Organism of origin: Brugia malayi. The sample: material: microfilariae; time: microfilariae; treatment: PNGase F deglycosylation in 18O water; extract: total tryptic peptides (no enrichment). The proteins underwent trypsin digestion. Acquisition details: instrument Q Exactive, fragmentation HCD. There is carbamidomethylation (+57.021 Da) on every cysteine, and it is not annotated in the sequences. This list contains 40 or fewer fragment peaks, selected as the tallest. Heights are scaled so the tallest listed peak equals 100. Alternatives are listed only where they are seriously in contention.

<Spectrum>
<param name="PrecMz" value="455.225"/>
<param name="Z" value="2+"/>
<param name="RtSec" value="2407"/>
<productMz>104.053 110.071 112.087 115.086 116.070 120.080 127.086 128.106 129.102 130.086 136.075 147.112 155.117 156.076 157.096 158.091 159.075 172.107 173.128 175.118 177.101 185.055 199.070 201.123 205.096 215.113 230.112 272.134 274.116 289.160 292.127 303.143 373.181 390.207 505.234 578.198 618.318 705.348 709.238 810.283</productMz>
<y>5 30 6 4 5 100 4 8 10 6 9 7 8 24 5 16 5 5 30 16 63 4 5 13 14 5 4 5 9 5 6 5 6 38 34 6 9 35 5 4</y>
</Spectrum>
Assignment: GFSIDTGGR
Confidence: 99%
Mods: none; Elemental formula: C38H60N12O14; Matched intensity: 72%; Bonds covered: 6 of 8; From protein: BMA-FLN-2, isoform a (bma-fln-2, A0A0H5S7S3); Protein positions: 1872-1880
Peak assignments: 175.118 y1; 289.160 y3; 390.207 y4; 505.234 y5; 618.318 y6; 705.348 y7; 205.096 b2; 292.127 b3; 158.091 y1-NH3; 215.113 y2-NH3; 272.134 y3-NH3; 373.181 y4-NH3; 274.116 b3-H2O; 177.101 a2; 159.075 internal-TG; 173.128 internal-SI-CO; 201.123 internal-SI; 112.087 imm R-NH3; 120.080 imm F